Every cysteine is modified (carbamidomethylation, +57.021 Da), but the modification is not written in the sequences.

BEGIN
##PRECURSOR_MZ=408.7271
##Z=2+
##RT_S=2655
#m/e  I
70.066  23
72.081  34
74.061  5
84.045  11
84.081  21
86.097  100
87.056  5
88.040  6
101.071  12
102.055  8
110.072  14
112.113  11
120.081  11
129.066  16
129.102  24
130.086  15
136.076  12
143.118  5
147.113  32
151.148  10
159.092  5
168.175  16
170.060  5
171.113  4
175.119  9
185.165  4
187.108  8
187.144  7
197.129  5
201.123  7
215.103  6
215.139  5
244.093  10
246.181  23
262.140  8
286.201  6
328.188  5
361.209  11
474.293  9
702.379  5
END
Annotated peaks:
86.097: immonium L/I
72.081: immonium V
147.113: y1
129.102: y1-H2O
246.181: y2
84.081: immonium K-NH3
129.066: b2
130.086: y1-NH3
101.071: a2
361.209: y3
244.093: b3
474.293: y4
187.108: internal DV-CO
88.040: immonium D
215.103: internal DV
328.188: internal DVI
Best match: AGDVIDVK
Assignment confidence: 99%
Alternatives: -
Modifications: none
Formula: C35H61N9O13
Calculated monoisotopic mass: 815.4389 Da
Share of listed intensity explained: 62%
Bonds covered: 6 of 7
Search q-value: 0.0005
Source protein: Transmembrane 9 superfamily member (CELE_ZK858.6, B3WFW5)
Protein positions: 71-78
Measured neutral mass: 815.440 Da

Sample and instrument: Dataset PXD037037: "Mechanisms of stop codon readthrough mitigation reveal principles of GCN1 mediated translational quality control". The study's record names Caenorhabditis elegans and Homo sapiens. Digestion was done with trypsin. These are HCD spectra acquired on Q Exactive HF.